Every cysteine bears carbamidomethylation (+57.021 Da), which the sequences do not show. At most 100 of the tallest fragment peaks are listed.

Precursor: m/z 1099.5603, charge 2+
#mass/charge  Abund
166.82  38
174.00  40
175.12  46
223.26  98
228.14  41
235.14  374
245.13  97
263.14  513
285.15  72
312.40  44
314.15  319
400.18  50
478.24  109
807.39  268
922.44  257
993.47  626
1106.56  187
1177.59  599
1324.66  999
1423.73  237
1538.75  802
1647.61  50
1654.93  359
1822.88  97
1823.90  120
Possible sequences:
1) VYINGIDVFALADSEIATMR	confident, 99%
PTMs: none; Calculated mass: 2197.1089 Da; Error: -1.3 ppm; Bonds covered: 12 of 19; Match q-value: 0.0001; From protein: ABC efflux transporter, ATP-binding protein (NVIE_028580, A0A060HVQ3); Location: 83-102; Species: Nitrososphaera viennensis; Measured neutral mass: 2197.106 Da
Identified fragments: 1324.66 y12; 1538.75 y14; 993.47 y9; 1177.59 y11; 263.14 b2; 235.14 a2; 807.39 y7; 922.44 y8; 1423.73 y13; 1106.56 y10; 1823.90 y17 iso1; 478.24 y4; 245.13 b2-H2O; 1822.88 y17; 400.18 int. NGID; 175.12 y1; 228.14 int. IN

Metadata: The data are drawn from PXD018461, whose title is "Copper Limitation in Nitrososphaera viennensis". The sample is from Nitrososphaera viennensis EN76. The sample: strain: EN76; material: cells; treatment: copper limitation (TETA chelator); time: 13 days; extract: TRIzol protein extract. The sample was digested using trypsin. The instrument was Q Exactive Plus. Where isotope peaks gave a fragment's charge, it was converted to its singly charged m/z.